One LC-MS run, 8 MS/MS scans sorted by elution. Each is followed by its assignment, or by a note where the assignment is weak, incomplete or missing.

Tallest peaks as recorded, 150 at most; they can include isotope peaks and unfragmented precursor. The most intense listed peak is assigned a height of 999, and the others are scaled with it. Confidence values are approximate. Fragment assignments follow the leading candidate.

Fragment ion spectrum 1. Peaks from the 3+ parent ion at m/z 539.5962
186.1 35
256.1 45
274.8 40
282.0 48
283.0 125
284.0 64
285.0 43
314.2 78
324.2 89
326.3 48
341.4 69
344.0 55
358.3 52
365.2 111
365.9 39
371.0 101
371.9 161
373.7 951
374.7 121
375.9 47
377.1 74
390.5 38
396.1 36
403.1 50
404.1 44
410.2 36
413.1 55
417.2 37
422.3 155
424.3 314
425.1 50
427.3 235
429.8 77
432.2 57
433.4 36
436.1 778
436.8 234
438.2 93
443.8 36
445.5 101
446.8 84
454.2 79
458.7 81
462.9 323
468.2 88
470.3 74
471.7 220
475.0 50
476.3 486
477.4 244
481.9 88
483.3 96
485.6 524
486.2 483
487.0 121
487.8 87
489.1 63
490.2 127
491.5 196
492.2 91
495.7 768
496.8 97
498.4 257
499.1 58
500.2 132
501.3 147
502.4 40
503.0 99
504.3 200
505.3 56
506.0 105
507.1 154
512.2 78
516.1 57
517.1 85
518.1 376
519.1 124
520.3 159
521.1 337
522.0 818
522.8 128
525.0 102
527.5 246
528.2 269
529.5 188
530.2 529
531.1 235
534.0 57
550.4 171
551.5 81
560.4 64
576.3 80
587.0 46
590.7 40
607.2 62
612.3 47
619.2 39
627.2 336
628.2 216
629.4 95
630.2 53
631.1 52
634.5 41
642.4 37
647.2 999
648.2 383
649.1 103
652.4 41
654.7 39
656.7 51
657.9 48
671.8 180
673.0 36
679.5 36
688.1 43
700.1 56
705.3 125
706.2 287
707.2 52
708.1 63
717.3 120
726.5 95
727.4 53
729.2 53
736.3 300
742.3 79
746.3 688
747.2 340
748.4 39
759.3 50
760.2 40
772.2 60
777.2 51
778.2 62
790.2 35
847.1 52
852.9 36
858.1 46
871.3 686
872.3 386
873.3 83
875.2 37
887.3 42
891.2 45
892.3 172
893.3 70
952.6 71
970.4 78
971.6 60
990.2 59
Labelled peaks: 518.1 (y4), 647.2 (y5), 324.2 (y5^2), 746.3 (y6), 373.7 (y6^2), 438.2 (y7^2), 495.7 (y8^2), 759.3 (y12^2), 256.1 (b2), 627.2 (b5), 742.3 (b6), 871.3 (b7), 436.1 (b7^2), 970.4 (b8), 485.6 (b8^2), 550.4 (b9^2), 671.8 (b11^2), 500.2 (y4-18), 427.3 (b7-18^2), 519.1 (y4+i), 648.2 (y5+i), 747.2 (y6+i), 872.3 (b7+i)
First choice: VRELEN(deam)EVENEQK
ID confidence: very high, 99%
Other contenders: -
Cleavages seen: 8 of 12; Order not fixed by the main ion series: E3-E5, N10-E11, Q12-K13

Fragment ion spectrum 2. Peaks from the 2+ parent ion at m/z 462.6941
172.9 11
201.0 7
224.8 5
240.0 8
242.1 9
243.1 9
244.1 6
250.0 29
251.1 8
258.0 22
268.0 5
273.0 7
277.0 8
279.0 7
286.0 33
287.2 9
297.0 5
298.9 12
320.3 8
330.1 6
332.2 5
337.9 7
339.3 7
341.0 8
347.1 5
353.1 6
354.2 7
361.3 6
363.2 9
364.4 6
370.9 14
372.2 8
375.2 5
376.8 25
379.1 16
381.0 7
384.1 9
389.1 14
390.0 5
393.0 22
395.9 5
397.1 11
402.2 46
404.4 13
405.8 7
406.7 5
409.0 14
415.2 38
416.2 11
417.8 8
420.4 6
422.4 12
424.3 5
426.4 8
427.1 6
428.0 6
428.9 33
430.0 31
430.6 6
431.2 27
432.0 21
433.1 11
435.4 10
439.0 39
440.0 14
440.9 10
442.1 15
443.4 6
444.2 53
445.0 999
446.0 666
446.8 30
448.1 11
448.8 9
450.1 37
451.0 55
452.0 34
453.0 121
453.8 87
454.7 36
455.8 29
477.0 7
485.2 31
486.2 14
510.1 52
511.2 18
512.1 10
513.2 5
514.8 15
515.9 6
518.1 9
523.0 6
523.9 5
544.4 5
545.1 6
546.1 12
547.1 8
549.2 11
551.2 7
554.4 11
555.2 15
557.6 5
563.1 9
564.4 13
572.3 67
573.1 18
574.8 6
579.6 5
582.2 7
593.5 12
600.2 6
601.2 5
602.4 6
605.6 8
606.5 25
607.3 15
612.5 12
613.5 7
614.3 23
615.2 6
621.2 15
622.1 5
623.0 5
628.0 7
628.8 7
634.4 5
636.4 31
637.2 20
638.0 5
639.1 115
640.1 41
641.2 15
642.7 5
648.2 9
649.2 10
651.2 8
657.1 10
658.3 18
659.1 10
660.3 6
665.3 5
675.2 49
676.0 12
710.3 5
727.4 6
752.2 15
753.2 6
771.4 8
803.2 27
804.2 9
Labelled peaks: 250.0 (y2), 510.1 (y4), 639.1 (y5), 286.0 (b3), 415.2 (b4), 675.2 (b6), 803.2 (b7), 258.0 (a3), 416.2 (b4+i), 511.2 (y4+i), 640.1 (y5+i), 676.0 (b6+i), 804.2 (b7+i)
First choice: DGLEMEKC
ID confidence: high, 85%
Other contenders: -
Cleavages seen: 4 of 7; Order not fixed by the main ion series: D1-L3, M5-E6

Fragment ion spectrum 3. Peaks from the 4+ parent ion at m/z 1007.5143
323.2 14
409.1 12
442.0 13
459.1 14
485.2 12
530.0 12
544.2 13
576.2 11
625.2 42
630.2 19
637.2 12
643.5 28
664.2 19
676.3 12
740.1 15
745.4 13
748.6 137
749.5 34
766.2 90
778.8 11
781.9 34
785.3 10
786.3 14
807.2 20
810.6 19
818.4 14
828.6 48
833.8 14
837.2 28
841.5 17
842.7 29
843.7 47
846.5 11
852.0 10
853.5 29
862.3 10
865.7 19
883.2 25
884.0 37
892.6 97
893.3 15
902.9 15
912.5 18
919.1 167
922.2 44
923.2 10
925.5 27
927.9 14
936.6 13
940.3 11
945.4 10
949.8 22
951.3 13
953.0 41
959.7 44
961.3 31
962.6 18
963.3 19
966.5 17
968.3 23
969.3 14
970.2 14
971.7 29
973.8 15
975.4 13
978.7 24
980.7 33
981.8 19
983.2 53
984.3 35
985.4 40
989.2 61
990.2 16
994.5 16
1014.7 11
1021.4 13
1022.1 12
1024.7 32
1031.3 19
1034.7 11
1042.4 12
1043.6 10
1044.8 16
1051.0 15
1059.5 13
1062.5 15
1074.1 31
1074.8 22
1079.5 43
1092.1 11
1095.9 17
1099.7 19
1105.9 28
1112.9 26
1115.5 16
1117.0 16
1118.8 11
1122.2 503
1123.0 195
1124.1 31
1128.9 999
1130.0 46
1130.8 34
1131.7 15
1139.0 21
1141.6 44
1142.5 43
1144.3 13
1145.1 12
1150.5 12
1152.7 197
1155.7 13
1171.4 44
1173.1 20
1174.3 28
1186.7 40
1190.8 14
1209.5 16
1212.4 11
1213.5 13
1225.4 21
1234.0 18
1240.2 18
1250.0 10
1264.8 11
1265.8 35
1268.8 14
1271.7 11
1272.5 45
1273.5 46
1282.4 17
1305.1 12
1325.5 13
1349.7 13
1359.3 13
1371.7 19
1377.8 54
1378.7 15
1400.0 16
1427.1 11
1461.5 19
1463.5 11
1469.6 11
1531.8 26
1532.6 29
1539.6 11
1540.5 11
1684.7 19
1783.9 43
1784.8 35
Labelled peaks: 1122.2 (y19^2), 748.6 (y19^3), 1377.8 (y24^2), 919.1 (y24^3), 1128.9 (y30^3), 1152.7 (y31^3), 643.5 (b6), 1272.5 (b12), 1783.9 (b17), 892.6 (b17^2), 1141.6 (b11-18), 1784.8 (b17+i)
First choice: LTDELAPPKPPLPEGEVPPPRPPPPEEKDEEFPEQK via the M+1 peak
ID confidence: high, 90%
Other contenders: -
Cleavages seen: 4 of 35; Order not fixed by the main ion series: L1-L5, P7-L12, P13-V17, P18-K36

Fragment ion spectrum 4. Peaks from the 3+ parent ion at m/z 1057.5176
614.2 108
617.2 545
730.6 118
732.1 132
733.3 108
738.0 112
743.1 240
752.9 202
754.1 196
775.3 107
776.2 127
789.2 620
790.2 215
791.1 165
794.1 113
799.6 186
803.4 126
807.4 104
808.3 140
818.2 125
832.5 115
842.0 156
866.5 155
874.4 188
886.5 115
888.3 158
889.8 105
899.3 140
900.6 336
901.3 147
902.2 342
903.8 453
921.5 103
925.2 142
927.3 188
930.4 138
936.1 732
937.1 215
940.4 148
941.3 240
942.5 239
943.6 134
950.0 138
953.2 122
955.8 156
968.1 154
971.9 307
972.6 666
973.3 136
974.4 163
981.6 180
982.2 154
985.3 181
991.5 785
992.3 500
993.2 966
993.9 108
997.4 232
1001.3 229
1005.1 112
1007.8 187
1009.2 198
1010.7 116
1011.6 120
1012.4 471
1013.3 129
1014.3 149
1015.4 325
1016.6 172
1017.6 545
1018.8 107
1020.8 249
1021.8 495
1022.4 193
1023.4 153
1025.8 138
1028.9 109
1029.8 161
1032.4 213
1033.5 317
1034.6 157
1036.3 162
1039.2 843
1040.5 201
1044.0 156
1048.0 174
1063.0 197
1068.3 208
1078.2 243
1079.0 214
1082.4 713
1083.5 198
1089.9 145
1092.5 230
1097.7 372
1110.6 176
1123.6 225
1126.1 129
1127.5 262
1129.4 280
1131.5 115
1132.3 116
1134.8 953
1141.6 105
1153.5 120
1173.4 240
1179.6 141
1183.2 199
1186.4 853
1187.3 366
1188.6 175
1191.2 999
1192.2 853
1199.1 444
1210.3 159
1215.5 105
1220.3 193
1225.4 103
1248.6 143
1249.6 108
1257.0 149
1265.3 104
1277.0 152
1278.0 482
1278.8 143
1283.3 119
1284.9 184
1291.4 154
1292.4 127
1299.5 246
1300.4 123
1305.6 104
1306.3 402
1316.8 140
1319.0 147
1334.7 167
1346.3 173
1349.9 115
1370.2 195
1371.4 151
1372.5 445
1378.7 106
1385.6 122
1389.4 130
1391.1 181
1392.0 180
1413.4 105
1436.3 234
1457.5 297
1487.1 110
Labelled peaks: 617.2 (y5), 732.1 (y6), 789.2 (y7), 902.2 (y8), 1015.4 (y9), 1129.4 (y10), 1299.5 (y12), 807.4 (b14^2), 900.6 (b15^2), 1134.8 (b20^2), 1191.2 (b21^2), 1277.0 (b23^2), 1305.6 (b24^2), 997.4 (y9-18), 936.1 (b16^2 or y25^3), 992.3 (y18^2 or b17^2), 1186.4 (y11 or b10), 790.2 (y7+i), 1016.6 (y9+i), 1300.4 (y12+i)
First choice: LLHSPHQNVC(cam)EQAVWALGNIIGDGPQC(cam)R via the M+1 peak
ID confidence: high, 85%
Other contenders: -
Cleavages seen: 10 of 27; Order not fixed by the main ion series: L1-V14, L17-G18, P25-R28

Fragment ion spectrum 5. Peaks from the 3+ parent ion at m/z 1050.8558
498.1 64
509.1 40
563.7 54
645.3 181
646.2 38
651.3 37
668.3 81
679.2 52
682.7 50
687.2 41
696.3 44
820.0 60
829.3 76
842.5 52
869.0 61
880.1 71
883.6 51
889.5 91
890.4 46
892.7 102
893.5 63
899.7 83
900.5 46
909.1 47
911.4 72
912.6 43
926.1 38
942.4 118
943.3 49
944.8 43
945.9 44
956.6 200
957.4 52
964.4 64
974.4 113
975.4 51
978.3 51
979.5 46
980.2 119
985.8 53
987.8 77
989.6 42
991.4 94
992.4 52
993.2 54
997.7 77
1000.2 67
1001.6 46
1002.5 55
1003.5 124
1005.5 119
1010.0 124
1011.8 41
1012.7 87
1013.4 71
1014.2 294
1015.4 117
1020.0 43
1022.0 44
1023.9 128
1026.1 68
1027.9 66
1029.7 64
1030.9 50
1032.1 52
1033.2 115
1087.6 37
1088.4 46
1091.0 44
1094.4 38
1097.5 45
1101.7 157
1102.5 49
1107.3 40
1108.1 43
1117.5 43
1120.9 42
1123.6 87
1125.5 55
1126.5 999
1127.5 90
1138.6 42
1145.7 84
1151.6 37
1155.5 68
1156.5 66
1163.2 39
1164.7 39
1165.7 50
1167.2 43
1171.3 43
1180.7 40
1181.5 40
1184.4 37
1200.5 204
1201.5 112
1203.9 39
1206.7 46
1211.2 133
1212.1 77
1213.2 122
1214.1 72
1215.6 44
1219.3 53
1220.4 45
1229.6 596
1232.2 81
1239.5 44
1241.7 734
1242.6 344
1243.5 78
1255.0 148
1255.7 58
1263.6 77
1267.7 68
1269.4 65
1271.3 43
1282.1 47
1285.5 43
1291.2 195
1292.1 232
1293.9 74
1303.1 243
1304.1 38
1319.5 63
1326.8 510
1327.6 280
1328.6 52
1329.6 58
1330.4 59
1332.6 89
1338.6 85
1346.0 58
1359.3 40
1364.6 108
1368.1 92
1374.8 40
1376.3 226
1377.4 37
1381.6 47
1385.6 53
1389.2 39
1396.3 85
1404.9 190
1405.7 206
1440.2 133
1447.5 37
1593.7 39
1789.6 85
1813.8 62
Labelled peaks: 956.6 (y18^2), 1213.2 (y22^2), 1241.7 (y23^2), 1291.2 (y24^2), 1326.8 (y25^2), 1376.3 (y26^2), 1404.9 (y27^2), 1440.2 (y28^2), 1003.5 (y29^3), 668.3 (b8), 1125.5 (b12), 1005.5 (b21^2), 1123.6 (y10-17), 1364.6 (y13-18)
First choice: AAQAGVAVGDWVLN(deam)IDGENAGSLTHIEAQNK via the M+1 peak
ID confidence: low, 55%
Other contenders: AAQAGVAVGDWVLNIDGEN(deam)AGSLTHIEAQNK via the M+1 peak [very low, 30%]

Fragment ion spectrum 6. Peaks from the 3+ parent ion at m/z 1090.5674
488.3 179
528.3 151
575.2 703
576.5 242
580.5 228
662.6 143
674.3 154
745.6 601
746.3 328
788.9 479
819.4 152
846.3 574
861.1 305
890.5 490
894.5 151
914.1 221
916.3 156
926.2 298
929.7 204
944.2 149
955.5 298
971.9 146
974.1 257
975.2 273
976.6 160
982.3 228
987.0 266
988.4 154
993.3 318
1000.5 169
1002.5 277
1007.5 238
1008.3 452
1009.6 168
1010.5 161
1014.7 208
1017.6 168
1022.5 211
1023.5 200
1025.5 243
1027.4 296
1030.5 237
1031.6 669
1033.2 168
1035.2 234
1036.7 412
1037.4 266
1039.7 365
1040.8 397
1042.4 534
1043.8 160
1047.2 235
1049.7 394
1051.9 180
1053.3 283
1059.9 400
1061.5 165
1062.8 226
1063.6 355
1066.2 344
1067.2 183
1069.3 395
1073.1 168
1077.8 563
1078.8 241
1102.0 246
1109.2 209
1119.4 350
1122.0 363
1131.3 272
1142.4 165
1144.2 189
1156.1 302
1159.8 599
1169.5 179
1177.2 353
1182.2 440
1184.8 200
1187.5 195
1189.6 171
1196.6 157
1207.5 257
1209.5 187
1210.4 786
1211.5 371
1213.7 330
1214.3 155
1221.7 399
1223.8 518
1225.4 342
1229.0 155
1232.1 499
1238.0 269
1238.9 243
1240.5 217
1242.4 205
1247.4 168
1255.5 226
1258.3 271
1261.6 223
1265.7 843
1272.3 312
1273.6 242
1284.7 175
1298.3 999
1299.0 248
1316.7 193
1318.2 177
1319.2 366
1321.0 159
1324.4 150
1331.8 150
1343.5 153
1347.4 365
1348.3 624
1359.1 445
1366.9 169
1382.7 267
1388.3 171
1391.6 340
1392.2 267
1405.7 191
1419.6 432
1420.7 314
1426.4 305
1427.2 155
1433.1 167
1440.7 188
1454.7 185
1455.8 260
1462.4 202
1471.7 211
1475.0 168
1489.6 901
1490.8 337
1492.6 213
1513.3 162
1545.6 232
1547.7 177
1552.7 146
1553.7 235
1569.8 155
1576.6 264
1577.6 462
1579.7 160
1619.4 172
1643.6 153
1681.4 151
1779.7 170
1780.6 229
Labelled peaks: 488.3 (y4), 575.2 (y5), 674.3 (y6), 1007.5 (y9), 746.3 (y14^2), 1577.6 (y15), 846.3 (y16^2), 926.2 (y17^2), 1319.2 (y24^2), 982.3 (b8), 1419.6 (b12), 1579.7 (b13), 1779.7 (b15), 890.5 (b15^2), 1348.3 (b24^2), 1391.6 (b25^2), 1189.6 (y11-18 or b10-18), 1207.5 (y11 or b10), 1261.6 (y23^2 or y12-17), 1420.7 (b12+i), 1780.6 (b15+i)
First choice: EVYLQDSFKPLVC(cam)ISPN(deam)ASLFDAVSSLIR
ID confidence: low, 60%
Other contenders: EVYLQDSFKPLVC(cam)ISPNASLFDAVSSLIR via the M+1 peak [very low, 25%]

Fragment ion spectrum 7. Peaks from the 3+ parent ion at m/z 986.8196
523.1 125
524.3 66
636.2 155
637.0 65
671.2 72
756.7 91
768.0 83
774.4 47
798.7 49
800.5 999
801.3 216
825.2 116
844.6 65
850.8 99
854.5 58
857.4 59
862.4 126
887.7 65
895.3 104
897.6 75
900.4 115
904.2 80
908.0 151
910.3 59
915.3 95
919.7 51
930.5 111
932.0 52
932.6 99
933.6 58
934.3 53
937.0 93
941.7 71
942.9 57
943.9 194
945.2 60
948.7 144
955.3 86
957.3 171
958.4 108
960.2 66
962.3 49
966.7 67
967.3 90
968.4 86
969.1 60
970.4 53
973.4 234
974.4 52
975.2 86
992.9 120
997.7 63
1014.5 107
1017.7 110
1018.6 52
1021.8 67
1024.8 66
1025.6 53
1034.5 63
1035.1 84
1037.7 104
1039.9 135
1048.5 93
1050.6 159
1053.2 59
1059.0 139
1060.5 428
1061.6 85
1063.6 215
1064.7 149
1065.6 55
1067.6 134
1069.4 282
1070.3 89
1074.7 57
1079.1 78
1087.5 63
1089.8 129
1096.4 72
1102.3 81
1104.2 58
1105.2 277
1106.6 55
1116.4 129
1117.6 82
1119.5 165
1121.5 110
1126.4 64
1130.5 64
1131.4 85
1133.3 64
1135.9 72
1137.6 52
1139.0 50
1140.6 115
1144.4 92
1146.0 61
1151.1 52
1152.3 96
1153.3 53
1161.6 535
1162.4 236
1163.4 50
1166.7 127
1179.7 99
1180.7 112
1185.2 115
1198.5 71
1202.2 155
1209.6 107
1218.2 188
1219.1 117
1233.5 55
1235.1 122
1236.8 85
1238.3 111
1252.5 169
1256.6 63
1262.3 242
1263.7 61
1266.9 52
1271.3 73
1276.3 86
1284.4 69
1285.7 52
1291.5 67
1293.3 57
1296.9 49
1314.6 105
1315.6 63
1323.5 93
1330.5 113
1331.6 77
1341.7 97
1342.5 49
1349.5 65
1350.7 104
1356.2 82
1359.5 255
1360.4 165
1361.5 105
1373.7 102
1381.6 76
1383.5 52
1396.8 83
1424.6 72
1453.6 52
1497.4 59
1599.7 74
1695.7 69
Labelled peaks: 523.1 (y4), 636.2 (y5), 1137.6 (y10), 862.4 (y15^2), 1116.4 (y19^2), 1180.7 (y20^2), 1087.5 (b9), 1105.2 (b19^2), 1161.6 (b20^2), 1218.2 (b21^2), 1060.5 (b18-18^2), 1069.4 (b18^2 or b9-18), 637.0 (y5+i)
First choice: IQENIQVFDFQLSEEDMAAILSFNR via the M+1 peak
ID confidence: high, 90%
Other contenders: -
Cleavages seen: 8 of 24; Order not fixed by the main ion series: I1-I5, V7-D9, Q11-E15, D16-A19, S22-R25

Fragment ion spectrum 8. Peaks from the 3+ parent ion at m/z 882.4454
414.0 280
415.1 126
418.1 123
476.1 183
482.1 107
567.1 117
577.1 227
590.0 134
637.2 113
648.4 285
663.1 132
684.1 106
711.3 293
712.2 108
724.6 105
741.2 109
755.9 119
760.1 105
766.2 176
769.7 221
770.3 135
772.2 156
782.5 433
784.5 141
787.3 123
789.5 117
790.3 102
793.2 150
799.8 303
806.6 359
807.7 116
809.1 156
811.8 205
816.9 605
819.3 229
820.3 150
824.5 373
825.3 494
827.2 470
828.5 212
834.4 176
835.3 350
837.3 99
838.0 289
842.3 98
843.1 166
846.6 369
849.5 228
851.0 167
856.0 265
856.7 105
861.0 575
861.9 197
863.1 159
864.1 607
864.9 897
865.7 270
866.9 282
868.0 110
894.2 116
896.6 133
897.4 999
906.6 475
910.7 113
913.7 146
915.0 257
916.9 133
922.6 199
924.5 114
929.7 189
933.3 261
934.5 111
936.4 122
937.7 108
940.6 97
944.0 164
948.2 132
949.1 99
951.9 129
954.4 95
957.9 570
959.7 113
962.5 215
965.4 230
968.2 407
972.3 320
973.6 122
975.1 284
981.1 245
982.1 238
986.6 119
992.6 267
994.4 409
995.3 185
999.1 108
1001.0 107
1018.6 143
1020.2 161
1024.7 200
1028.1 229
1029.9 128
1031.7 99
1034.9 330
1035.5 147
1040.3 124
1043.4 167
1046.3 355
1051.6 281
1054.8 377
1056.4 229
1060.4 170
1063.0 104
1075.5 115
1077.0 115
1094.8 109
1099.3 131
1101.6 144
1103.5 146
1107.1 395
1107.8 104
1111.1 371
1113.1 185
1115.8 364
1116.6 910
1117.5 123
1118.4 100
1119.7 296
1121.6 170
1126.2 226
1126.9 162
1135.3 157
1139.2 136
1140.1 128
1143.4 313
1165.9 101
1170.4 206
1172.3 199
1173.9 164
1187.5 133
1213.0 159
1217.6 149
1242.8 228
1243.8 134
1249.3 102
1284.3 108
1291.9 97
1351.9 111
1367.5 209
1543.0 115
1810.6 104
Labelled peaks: 476.1 (y3), 577.1 (y4), 648.4 (y5), 834.4 (y6), 933.3 (y7), 1046.3 (y8), 1103.5 (y9), 766.2 (y14^2), 1115.8 (y21^2), 799.8 (b16^2), 856.7 (b17^2), 999.1 (b19^2), 1034.9 (b20^2), 934.5 (y7+i)
First choice: NWIPTAGMWGTVGAVGLVWATDWR via the M+1 peak
ID confidence: very low, 30%
Other contenders: -

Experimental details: Digestion of the proteins employed trypsin. Precursors were fragmented using CID. Expect fragment mass errors of up to 0.5 m/z.